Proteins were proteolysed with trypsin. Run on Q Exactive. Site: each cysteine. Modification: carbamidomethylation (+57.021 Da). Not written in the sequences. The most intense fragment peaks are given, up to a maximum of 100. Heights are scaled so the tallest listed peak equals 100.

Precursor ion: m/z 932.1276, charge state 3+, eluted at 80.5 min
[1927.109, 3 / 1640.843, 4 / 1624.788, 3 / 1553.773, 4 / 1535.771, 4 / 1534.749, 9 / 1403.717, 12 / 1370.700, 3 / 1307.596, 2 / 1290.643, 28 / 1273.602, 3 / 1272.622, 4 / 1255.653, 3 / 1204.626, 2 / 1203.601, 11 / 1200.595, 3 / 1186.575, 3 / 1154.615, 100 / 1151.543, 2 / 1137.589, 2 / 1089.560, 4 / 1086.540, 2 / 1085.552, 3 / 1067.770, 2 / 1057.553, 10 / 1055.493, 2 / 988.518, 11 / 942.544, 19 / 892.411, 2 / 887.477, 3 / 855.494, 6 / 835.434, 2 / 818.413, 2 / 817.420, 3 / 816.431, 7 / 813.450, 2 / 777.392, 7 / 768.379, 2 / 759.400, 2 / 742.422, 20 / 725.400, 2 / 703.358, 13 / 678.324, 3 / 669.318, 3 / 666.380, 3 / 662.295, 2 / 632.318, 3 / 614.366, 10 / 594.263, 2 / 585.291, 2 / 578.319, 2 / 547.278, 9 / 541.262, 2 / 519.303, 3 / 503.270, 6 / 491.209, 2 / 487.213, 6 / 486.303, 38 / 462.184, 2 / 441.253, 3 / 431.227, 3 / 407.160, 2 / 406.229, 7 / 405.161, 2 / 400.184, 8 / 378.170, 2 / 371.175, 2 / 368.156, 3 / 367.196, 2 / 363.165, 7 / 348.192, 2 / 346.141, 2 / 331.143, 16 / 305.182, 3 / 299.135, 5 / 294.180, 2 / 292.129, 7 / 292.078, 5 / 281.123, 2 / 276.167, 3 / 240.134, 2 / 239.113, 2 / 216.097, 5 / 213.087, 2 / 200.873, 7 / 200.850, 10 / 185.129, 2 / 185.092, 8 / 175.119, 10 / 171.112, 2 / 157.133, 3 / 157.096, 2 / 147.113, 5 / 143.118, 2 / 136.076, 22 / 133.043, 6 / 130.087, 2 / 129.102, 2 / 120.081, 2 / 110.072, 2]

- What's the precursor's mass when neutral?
  A neutral mass of 2793.361 Da follows from (m/z − 1.00728) × 3.

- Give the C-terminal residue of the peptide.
  That is arginine (R).

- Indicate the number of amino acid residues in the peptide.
  Peptide length = 25 residues.

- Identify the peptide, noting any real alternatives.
  ALYQAMVDYVSPSNTPDSLQQPLTR, 99%

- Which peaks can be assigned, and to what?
  175.119: y1; 276.167: y2; 486.303: y4; 614.366: y5; 742.422: y6; 855.494: y7; 942.544: y8; 1057.553: y9; 1154.615: y10; 1255.653: y11; 1553.773: y14; 1640.843: y15; 185.129: b2; 348.192: b3; 547.278: b5; 678.324: b6; 777.392: b7; 892.411: b8; 1055.493: b9; 725.400: y6-NH3; 1137.589: y10-NH3; 1535.771: y14-H2O; 768.379: y14-H2O^2+; 1151.543: y21-NH3^2+; 759.400: b7-H2O; 157.133: a2; 157.096: SP-CO internal; 185.092: SP internal; 213.087: PD internal; 216.097: NT internal; 281.123: PSN-H2O internal; 292.129: YQ internal; 299.135: PSN internal; 346.141: MVD internal; 363.165: YQA internal; 400.184: PSNT internal; 541.262: PDSLQ internal; 669.318: PDSLQQ internal; 136.076: Imm-Y
Probable second peptide in the scan: AVCMLSNTTAIAEAWAR, 2+, precursor 932.96. Ions: 171.112: b2; 331.143: b3; 462.184: b4; 503.270: y4; 632.318: y5; 662.295: b6; 816.431: y7; 887.477: y8; 988.518: y9; 1290.643: y12